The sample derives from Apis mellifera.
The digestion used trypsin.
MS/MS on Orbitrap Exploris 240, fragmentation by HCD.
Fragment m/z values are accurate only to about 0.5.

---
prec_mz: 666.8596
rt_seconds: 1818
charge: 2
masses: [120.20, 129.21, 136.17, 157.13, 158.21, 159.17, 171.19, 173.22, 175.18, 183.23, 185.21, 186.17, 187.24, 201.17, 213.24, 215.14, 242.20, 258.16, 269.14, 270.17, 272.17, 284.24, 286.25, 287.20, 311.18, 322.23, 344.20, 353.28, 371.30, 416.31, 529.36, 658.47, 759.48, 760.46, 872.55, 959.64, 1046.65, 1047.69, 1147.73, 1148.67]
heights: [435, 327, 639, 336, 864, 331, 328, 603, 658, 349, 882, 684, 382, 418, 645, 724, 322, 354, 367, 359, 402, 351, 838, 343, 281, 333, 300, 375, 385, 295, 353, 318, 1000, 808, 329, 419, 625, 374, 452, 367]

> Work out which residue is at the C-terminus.
Residue: arginine (R).

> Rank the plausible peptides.
NATSSITEIIQR
Confidence: 0.99

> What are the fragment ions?
mz,ion
175.18,y1
416.31,y3
529.36,y4
658.47,y5
759.48,y6
872.55,y7
959.64,y8
1046.65,y9
1147.73,y10
157.13,y1-H2O
158.21,a2
1047.69,y9 iso1
1148.67,y10 iso1